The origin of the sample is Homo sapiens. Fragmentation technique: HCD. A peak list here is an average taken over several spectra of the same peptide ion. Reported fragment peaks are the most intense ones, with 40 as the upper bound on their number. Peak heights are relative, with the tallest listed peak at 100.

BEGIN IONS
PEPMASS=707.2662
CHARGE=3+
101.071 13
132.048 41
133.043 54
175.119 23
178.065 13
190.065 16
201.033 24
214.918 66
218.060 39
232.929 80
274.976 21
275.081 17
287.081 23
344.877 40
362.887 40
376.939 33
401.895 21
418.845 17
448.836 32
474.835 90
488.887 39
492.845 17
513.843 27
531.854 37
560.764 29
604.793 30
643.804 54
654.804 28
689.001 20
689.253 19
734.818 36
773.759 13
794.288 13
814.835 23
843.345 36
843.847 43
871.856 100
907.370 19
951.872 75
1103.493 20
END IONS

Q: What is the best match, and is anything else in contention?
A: GC[Carbamidomethyl]C[Carbamidomethyl]GGC[Carbamidomethyl]C[Carbamidomethyl]STPVIC[Carbamidomethyl]C[Carbamidomethyl]C[Carbamidomethyl]RR
Conf.: high, 99%

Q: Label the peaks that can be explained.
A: y1 at 175.119 | y8++ at 560.764 | y10++ at 654.804 | y11++ at 734.818 | y12++ at 814.835 | y13++ at 843.345 | y14++ at 871.856 | y15++ at 951.872 | b2 at 218.060 | y5-NH3 at 794.288 | y6-NH3 at 907.370 | y8-NH3 at 1103.493 | a2 at 190.065 | internal C[Carbamidomethyl]GG at 275.081 | immonium C(cam) at 133.043 | y13++ isotope at 843.847

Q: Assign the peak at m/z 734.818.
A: The ion observed at m/z 734.818 is y11++. It represents the last 11 residues (CSTPVICCCRR), charge 2+.

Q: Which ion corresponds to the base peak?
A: Peak m/z 871.856 -> y14++: the last 14 residues (GGCCSTPVICCCRR), charge 2+.

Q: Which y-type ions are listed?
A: y1, y8, y10, y11, y12, y13, y14 and y15.

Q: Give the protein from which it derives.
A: Small cysteine and glycine repeat-containing protein 1 (SCYGR1, A0A286YEY9), residues 46 to 62 (shared; other genes: 9).